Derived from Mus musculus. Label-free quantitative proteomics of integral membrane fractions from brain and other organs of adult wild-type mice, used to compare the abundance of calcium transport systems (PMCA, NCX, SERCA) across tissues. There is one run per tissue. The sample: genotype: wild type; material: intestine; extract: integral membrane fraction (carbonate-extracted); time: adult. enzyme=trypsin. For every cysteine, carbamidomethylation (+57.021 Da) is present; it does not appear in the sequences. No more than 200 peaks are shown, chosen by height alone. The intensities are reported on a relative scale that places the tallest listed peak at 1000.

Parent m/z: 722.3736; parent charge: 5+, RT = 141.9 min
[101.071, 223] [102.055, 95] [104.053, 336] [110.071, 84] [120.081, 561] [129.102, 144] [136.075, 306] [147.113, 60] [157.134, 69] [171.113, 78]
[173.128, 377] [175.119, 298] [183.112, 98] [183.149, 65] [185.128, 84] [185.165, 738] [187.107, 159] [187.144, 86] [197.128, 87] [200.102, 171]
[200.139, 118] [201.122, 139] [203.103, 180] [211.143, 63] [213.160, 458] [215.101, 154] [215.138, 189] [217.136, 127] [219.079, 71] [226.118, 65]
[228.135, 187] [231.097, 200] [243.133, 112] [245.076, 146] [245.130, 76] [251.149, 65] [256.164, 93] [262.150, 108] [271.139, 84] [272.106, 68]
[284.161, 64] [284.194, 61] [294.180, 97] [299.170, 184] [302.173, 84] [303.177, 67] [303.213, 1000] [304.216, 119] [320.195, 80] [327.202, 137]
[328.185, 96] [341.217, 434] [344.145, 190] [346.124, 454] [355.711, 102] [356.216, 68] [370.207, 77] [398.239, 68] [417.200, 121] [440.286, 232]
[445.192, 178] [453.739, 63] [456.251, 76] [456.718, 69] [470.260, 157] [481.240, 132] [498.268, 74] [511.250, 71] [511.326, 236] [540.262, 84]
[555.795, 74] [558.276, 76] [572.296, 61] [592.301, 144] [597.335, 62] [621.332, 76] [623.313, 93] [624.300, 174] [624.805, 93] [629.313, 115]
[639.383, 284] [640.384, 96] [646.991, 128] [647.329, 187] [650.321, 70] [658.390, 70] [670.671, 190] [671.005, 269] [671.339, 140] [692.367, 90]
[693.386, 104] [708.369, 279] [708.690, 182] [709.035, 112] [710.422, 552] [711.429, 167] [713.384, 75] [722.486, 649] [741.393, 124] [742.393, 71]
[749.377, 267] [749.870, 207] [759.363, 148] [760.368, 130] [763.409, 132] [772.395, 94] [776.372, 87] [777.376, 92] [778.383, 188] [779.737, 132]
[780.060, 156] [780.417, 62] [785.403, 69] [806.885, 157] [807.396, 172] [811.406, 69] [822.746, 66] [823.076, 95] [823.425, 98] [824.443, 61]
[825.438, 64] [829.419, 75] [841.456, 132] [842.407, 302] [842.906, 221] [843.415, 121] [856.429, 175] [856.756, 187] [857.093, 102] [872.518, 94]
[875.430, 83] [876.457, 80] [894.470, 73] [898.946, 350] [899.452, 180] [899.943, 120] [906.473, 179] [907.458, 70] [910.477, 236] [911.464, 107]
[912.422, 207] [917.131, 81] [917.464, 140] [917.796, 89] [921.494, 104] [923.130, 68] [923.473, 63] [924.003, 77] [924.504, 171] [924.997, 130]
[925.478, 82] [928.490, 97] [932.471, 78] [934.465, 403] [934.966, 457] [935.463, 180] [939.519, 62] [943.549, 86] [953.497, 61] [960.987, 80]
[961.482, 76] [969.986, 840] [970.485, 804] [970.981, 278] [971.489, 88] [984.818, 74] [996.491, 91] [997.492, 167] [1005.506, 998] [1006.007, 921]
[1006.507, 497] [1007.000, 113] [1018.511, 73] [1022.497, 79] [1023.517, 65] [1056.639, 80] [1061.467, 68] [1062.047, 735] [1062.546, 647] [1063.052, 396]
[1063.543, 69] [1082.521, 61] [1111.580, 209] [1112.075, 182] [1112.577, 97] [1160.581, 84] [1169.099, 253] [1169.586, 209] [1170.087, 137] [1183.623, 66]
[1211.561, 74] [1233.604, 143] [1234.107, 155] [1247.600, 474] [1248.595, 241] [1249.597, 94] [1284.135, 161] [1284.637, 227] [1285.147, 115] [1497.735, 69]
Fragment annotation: y1 175.12, y2 303.21, y5 592.30, y6 778.38, y7 906.47, y7++ 453.74, y8++ 511.25, y10 1247.60, y10++ 624.30, y12 1497.74, y12++ 749.38, y13++ 806.89, y14++ 842.41, y15++ 898.95, y16++ 934.47, y16+++ 623.31, y17++ 969.99, y17+++ 646.99, y18++ 1005.51, y18+++ 670.67, y19++ 1062.05, y19+++ 708.37, y20++ 1111.58, y20+++ 741.39, y21++ 1169.10, y21+++ 779.74, y22++ 1233.60, y22+++ 822.75, y23++ 1284.14, y23+++ 856.43, y25+++ 923.13, b2 213.16, b3 341.22, b4 440.29, b5 511.33, b6 639.38, b7 710.42, b8 841.46, b9 928.49, y17-H2O++ 960.99, y18-H2O++ 996.49, y21-NH3++ 1160.58, b7-NH3 693.39, b8-NH3 824.44, b9-H2O 910.48, b9-NH3 911.46, a2 185.17, internal-LA-CO 157.13, internal-VA 171.11, internal-SL-CO 173.13, internal-SL-H2O 183.11, internal-LP-CO 183.15, internal-LA 185.13, internal-DV-CO 187.11, internal-LT-CO 187.14, internal-LT-H2O 197.13, internal-AQ 200.10, internal-VQ-CO 200.14, internal-SL 201.12, internal-TE-CO 203.10, internal-LP 211.14, internal-DV 215.10, internal-LT 215.14, internal-MS 219.08, internal-VQ 228.14, internal-TE 231.10, internal-ED 245.08, internal-HL 251.15, internal-LAA 256.16, internal-AQA 271.14, internal-VLA 284.19, internal-QVA 299.17, internal-VQV 327.20, internal-DVL 328.19, internal-EDV 344.15, internal-TED 346.12, internal-VAQA 370.21, internal-VQVA 398.24, internal-TEDV 445.19, immonium Q 101.07, immonium E 102.06, immonium M 104.05, immonium H 110.07, y2 iso1 304.22, y10++ iso1 624.81, b6 iso1 640.38, y17+++ iso1 647.33, y18+++ iso1 671.01, y18+++ iso2 671.34, b7 iso1 711.43, y22+++ iso1 823.08, y14++ iso1 842.91, y14++ iso2 843.42, y23+++ iso1 856.76, y23+++ iso2 857.09, y15++ iso1 899.45, y25+++ iso1 923.47, y16++ iso1 934.97, y16++ iso2 935.46, y17-H2O++ iso1 961.48, y17++ iso1 970.49, y17++ iso2 970.98, y17++ iso3 971.49, y18++ iso1 1006.01, y18++ iso2 1006.51, y18++ iso3 1007.00, y19++ iso1 1062.55, y19++ iso2 1063.05, y20++ iso1 1112.08, y20++ iso2 1112.58, y22++ iso1 1234.11, y10 iso1 1248.60, y10 iso2 1249.60, y23++ iso1 1284.64, y23++ iso2 1285.15
Candidates:
1. IVQVAQAMSLTEDVLAAALADHLPEDKWSSDKR, 0.99
PTMs: none
Formula: C157H255N43O52S
Theoretical neutral mass: 3606.8352 Da
Order taken from the database: I1-V2, H22-L23, P24-E25, S29-D31